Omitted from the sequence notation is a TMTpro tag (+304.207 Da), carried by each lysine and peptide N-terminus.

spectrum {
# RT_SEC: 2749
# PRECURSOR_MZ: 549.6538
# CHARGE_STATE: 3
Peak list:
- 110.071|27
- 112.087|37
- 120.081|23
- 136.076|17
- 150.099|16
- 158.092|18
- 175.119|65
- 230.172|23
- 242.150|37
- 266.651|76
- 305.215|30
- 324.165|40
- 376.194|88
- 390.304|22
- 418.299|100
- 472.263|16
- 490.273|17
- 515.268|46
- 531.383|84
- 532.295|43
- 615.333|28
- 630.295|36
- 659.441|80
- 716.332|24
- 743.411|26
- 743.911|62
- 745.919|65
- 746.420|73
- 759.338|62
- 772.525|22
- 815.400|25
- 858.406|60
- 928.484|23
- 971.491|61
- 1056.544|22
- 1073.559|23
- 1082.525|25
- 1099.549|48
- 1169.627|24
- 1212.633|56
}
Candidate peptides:
1. LLQLVEDRGSGR	0.99
Modified residues: only the fixed ones | Share of listed intensity explained: 68% | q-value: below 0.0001 | Protein's organism: Homo sapiens | Stretches of unproven order: V5-E6, G9-G11
Peak labels:
* 112.087 = imm(R-NH3)
* 158.092 = y1-NH3
* 175.119 = y1
* 242.150 = internal LQ
* 266.651 = y5++
* 305.215 = cleaved tag
* 324.165 = y6++
* 376.194 = y4
* 390.304 = a1
* 418.299 = b1
* 515.268 = y5-NH3
* 531.383 = b2
* 532.295 = y5
* 615.333 = y11++
* 630.295 = y6-NH3
* 659.441 = b3
* 759.338 = y7-NH3
* 772.525 = b4
* 858.406 = y8-NH3
* 971.491 = y9-NH3
* 1099.549 = y10-NH3
* 1212.633 = y11-NH3

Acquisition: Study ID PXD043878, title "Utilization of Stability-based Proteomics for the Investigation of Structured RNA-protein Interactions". Species sampled: Homo sapiens. Experimental condition: strain: LNCaP; material: nuclear lysate. Proteins were proteolysed with trypsin. MS2 spectra: HCD, acquired on Orbitrap Exploris 480.